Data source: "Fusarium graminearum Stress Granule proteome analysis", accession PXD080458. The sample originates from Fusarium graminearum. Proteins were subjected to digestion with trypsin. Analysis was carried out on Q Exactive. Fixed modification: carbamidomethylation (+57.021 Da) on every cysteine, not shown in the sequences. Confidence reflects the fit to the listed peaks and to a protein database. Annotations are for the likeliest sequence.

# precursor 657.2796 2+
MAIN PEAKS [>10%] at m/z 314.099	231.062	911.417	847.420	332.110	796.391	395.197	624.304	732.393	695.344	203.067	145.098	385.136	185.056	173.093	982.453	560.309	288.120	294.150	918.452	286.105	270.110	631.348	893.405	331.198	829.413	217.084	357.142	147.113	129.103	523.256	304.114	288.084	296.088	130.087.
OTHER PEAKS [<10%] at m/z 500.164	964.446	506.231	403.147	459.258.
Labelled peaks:
y1	147.113
y2	294.150
y3	395.197
y4	523.256
y5	624.304
y6	695.344
y7	796.391
y8	911.417
y9	982.453
b2	231.062
b3	332.110
b4	403.147
y1-H2O	129.103
y1-NH3	130.087
y3-CH4SO	331.198
y4-CH4SO	459.258
y4-NH3	506.231
y5-CH4SO	560.309
y7-CH4SO	732.393
y8-CH4SO	847.420
y8-H2O	893.405
y9-CH4SO	918.452
y9-H2O	964.446
b3-H2O	314.099
b4-H2O	385.136
b5-H2O	500.164
a2	203.067
a3	304.114
int(TA-CO)	145.098
int(TA)	173.093
int(DT)	217.084
int(DTA-H2O)	270.110
int(DTA)	288.120
What it could be: {"DDTADTATQTM[+15.9949]K": "99%"}
Mods: oxidation on M11 | Molecular formula: C50H84N14O25S | Monoisotopic mass: 1312.5453 Da | Precursor mass error: -0.5 ppm | Backbone bonds with an ion: 10 of 11 | From protein: Eukaryotic translation initiation factor 3 subunit G (TIF35, A0A2H3HAH5) | Residues: 116-127 | Species: Gibberella zeae | Precursor neutral mass: 1312.545 Da | Residues whose order the peaks leave open: none